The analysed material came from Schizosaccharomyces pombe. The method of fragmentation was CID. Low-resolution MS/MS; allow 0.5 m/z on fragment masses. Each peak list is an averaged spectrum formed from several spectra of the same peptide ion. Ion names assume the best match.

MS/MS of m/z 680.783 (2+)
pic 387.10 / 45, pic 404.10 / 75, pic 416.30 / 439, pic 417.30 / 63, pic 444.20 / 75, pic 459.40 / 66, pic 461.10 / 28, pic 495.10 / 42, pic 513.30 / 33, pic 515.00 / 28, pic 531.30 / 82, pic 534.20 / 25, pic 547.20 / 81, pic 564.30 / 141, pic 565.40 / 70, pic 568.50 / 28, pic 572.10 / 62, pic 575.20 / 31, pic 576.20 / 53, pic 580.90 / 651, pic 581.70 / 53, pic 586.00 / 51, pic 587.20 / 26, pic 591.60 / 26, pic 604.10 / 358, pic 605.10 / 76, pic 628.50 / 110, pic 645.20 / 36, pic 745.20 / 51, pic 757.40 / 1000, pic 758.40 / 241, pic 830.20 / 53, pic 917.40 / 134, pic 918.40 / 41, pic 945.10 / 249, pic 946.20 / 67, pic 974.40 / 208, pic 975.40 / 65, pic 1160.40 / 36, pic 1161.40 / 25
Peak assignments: 416.30 y4, 531.30 y5, 757.40 y7, 917.40 y8, 459.40 y8²⁺, 974.40 y9, 1160.40 y10, 580.90 y10²⁺, 387.10 b3, 444.20 b4, 604.10 b5, 830.20 b7, 513.30 y5-H2O, 576.20 a5, 417.30 y4+i, 605.10 b5+i, 758.40 y7+i, 918.40 y8+i, 975.40 y9+i, 1161.40 y10+i
Interpretation: AEWGC[Carbamidomethyl]PEDPSGR (almost certain, 99%)
Mods: carbamidomethylation on C5; Molecular formula: C56H81N17O21S; Calculated monoisotopic mass: 1359.5514 Da; Explained intensity: 75%; Cleavages seen: 6 of 11; Protein: Probable asparagine synthetase [glutamine-hydrolyzing] (asn1, P78753); Residues whose order the peaks leave open: A1-E2, P6-E7, P9-R12